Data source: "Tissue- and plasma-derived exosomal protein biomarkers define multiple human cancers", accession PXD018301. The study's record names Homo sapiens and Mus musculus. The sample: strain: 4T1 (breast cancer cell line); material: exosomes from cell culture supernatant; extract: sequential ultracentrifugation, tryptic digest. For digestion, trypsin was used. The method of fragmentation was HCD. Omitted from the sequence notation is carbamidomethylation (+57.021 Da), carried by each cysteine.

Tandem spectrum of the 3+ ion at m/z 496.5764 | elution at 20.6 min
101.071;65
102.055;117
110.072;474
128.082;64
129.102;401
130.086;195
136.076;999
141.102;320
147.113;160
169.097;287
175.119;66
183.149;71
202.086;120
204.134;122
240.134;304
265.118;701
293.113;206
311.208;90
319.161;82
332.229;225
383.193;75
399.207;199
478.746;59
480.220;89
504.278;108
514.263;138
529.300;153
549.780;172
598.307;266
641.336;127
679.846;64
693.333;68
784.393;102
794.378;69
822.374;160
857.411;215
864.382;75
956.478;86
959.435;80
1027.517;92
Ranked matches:
- TRYGSQEHPIGDK (0.90)
Modified residues: none
Monoisotopic mass: 1486.7165 Da
Precursor error: -6.1 ppm
Share of listed intensity explained: 43%
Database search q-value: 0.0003
Protein's organism: Mus musculus
Neutral mass: 1486.707 Da
Ion assignments: y1 (147.113), y3 (319.161), y5 (529.300), b6 (693.333), b7 (822.374), b8 (959.435), b8(2+) (480.220), y1-H2O (129.102), y1-NH3 (130.086), a7 (794.378), PIGD internal (383.193), immonium Q (101.071), immonium E (102.055), immonium H (110.072), immonium Y (136.076)